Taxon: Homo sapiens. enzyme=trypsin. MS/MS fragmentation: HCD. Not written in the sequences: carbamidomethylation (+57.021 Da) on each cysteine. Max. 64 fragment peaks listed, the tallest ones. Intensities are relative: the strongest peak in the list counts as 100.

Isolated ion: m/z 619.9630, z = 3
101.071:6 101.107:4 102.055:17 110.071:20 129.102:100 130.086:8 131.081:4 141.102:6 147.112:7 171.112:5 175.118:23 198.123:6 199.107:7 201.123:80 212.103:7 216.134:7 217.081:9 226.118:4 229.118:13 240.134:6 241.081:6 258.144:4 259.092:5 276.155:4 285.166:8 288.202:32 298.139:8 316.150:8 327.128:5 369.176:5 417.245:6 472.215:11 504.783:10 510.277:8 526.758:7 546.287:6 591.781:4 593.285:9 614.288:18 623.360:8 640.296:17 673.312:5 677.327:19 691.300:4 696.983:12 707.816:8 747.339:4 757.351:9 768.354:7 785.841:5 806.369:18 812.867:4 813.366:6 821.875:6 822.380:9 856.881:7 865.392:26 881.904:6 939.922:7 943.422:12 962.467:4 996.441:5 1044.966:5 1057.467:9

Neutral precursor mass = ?
The value is 1856.867 Da, the product of (m/z − 1.00728) and 3.

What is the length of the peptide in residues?
The peptide is 15 residues long.

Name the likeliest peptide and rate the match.
KSEVNDKNHEMEEIR [confident]

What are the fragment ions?
101.107 -> a1; 102.055 -> immonium E; 110.071 -> immonium H; 175.118 -> y1; 198.123 -> b2-H2O; 199.107 -> b2-NH3; 216.134 -> b2; 288.202 -> y2; 298.139 -> internal SEV-H2O; 316.150 -> internal SEV; 417.245 -> y3; 472.215 -> y7²⁺; 526.758 -> b9²⁺; 546.287 -> y4; 593.285 -> y9²⁺; 614.288 -> precursor-NH3³⁺; 673.312 -> b6; 677.327 -> y5; 707.816 -> y11²⁺; 757.351 -> y12²⁺; 785.841 -> b13²⁺; 806.369 -> y6; 812.867 -> y13-H2O²⁺; 813.366 -> y13-NH3²⁺; 821.875 -> y13²⁺; 822.380 -> y13²⁺ 13C; 856.881 -> y14-NH3²⁺; 865.392 -> y14²⁺; 943.422 -> y7; 1057.467 -> y8

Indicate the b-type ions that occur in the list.
b2, b6, b9 and b13.